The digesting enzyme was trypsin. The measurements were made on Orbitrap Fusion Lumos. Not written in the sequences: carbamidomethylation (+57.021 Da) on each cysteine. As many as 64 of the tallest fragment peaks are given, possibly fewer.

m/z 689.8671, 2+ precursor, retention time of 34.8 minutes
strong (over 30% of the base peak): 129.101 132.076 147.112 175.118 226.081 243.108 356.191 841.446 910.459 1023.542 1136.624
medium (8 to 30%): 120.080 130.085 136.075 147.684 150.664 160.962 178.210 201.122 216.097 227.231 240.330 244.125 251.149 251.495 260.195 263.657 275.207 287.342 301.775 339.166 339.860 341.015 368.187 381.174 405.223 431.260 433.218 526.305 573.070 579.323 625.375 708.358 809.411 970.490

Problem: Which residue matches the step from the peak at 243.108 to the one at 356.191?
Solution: The separation is 113.083, consistent with leucine or isoleucine (L/I) at residue mass 113.084.

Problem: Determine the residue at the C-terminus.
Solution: Arginine, symbol R.

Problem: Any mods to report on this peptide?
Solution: No modification to report.

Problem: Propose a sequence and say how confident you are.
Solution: NQIITTEGFLSR
How sure: 0.99
Runners-up: -

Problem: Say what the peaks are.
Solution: 175.118 is y1 +R, 579.323 is y5, 708.358 is y6 +E, 809.411 is y7 +T, 910.459 is y8 +T, 1023.542 is y9 +I, 1136.624 is y10 +I, 243.108 is b2 +NQ, 356.191 is b3 +I, 226.081 is b2-NH3, 339.166 is b3-NH3, 201.122 is int(LS), 120.080 is imm(F)

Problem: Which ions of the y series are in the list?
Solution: y1, y5, y6, y7, y8, y9 and y10.